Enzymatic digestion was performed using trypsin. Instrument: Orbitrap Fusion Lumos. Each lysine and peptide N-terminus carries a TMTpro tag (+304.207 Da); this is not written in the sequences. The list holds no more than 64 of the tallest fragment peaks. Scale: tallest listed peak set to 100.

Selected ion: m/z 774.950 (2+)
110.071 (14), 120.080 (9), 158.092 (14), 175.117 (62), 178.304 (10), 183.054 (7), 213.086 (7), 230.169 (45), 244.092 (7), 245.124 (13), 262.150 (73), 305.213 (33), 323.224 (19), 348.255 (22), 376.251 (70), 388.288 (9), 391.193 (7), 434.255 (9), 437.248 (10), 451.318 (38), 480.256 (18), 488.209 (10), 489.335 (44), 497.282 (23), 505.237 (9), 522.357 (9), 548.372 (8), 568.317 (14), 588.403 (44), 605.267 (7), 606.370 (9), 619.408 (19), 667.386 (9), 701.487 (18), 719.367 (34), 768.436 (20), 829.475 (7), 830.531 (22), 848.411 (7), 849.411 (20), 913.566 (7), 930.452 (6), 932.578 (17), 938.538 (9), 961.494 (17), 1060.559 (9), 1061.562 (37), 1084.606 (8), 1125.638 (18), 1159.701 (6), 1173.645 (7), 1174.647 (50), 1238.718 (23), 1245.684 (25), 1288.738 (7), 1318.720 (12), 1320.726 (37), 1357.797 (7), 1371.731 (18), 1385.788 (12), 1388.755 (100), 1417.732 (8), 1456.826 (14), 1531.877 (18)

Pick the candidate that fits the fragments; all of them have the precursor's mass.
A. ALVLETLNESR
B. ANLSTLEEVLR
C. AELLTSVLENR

Selected: A, ALVLETLNESR. Matched b and y ion counts: 14 for A, 3 for B and 3 for C.

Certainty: confident, 99%
Peak identities: 158.092 [y1-NH3] | 175.117 [y1] | 245.124 [y2-NH3] | 262.150 [y2] | 305.213 [intact tag] | 348.255 [a1] | 376.251 [b1] | 391.193 [y3] | 488.209 [y4-NH3] | 489.335 [b2] | 505.237 [y4] | 588.403 [b3] | 701.487 [b4] | 719.367 [y6] | 830.531 [b5] | 848.411 [y7] | 913.566 [b6-H2O] | 961.494 [y8] | 1060.559 [y9] | 1173.645 [y10]